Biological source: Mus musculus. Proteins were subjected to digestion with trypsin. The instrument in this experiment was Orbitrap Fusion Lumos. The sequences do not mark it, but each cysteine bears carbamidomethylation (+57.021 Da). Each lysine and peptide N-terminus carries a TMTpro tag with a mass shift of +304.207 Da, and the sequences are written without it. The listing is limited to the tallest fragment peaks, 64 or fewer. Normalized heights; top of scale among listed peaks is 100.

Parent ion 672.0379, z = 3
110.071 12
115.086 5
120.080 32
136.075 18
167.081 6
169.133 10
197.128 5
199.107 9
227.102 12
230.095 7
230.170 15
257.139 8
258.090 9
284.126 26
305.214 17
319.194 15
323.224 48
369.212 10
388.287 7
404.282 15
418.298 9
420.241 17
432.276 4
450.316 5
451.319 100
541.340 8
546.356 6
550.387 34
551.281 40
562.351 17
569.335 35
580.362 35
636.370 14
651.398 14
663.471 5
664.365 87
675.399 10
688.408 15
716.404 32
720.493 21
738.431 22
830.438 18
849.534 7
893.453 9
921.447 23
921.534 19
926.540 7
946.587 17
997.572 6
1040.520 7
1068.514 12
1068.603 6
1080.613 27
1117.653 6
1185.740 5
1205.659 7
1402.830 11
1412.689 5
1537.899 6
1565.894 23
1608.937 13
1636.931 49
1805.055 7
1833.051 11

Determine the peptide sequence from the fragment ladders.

The precursor at m/z 672.0379 with charge 3+ has a neutral mass of 2013.092 Da.

y series, reading in from the C-terminus, initial value water plus a proton (19.018):
y1 451.319: +432.301 = K(+304.21)
y2 550.387: +99.068 = V
y3 663.471: +113.084 = L/I
y4 720.493: +57.022 = G
y5 849.534: +129.041 = E
y6 946.587: +97.053 = P
Interval from the last y ion to the full peptide (MH+): 1067.51 = unidentified residues

With a proton (1.007) as the starting point, the b ladder from the N-terminus reads:
b1 420.241: +419.234 = D with the terminal +304.21
b2 551.281: +131.040 = M
b3 664.365: +113.084 = L/I
b5 921.447: +257.082 = tentatively C(+57.02) + P, or E + Q, order unknown
b6 1068.514: +147.067 = F

Sequence with mass gaps: DML[257.082 Da]FPEGLVK. L = Leu or Ile.

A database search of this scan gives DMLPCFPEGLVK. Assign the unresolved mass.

257.082 = PC[Carbamidomethyl] (calculated 257.083)
The whole peptide comes to 2013.092 Da, against 2013.092 measured.

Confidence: very high
Explained peaks: 451.319 = y1, 550.387 = y2, 663.471 = y3, 720.493 = y4, 849.534 = y5, 946.587 = y6, 420.241 = b1, 551.281 = b2, 664.365 = b3, 921.447 = b5, 1068.514 = b6, 636.370 = a3, 893.453 = a5, 1040.520 = a6, 284.126 = int PEG, 120.080 = Imm-F, 305.214 = intact tag